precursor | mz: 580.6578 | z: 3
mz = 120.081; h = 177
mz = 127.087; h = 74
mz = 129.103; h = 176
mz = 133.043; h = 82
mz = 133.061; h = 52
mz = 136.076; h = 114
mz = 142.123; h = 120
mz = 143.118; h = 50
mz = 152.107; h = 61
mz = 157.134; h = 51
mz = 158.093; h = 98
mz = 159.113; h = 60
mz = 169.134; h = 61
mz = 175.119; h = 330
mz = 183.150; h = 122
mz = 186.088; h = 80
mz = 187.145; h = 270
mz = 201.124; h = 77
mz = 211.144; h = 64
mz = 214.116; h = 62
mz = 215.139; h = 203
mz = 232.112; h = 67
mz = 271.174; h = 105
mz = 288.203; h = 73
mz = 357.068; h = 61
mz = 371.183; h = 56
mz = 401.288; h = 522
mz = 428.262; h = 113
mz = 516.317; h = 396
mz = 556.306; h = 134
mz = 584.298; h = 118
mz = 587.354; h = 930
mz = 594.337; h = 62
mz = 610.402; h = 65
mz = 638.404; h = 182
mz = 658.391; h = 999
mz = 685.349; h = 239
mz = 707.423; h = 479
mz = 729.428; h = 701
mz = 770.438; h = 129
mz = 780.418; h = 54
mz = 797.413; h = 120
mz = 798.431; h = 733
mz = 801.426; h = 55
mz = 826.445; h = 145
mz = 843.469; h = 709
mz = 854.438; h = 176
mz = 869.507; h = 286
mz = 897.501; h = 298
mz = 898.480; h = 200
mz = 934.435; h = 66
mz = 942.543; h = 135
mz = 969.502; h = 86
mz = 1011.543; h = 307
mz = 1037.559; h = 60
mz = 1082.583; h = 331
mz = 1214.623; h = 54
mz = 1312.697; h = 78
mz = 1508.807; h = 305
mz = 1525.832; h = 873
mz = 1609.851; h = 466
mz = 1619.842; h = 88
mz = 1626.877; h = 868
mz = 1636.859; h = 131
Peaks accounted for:
- 175.119: y1 +R
- 288.203: y2 +L
- 401.288: y3 +I
- 516.317: y4 +D
- 587.354: y5 +A
- 658.391: y6 +A
- 729.428: y7 +A
- 843.469: y8 +N
- 942.543: y9 +V
- 1312.697: y12 +PIC[Carbamidomethyl]
- 1525.832: y14 +GR
- 1626.877: y15 +T
- 215.139: b2 +LT
- 428.262: b4 +GR
- 638.404: b6 +PI
- 798.431: b7 +C[Carbamidomethyl]
- 897.501: b8 +V
- 1011.543: b9 +N
- 1082.583: b10 +A
- 158.093: y1-NH3
- 271.174: y2-NH3
- 826.445: y8-NH3
- 1508.807: y14-NH3
- 1609.851: y15-NH3
- 780.418: b7-H2O
- 187.145: a2
- 610.402: a6
- 770.438: a7
- 869.507: a8
- 183.150: internal PI-CO
- 186.088: internal NA
- 211.144: internal PI
- 133.043: C(cam) immonium
Candidate: LTGRPIC[Carbamidomethyl]VNAAADILR, 99%
Modifications: carbamidomethylation on C7; Chemical formula: C74H130N24O22S; Error: +0.2 ppm; Measured neutral mass: 1738.952 Da

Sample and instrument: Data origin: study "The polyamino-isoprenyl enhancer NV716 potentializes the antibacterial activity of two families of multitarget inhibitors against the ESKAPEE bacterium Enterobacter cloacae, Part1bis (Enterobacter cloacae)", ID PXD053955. The sample material stems from Enterobacter cloacae. Sample details: strain: ATCC 23355; material: cell lysate; extract: streptavidin enrichment of click-labelled proteins. The digesting enzyme was trypsin. Mass spectrometer: Q Exactive Plus. Processing: isotope clusters collapsed and converted to charge 1; other peaks left as measured.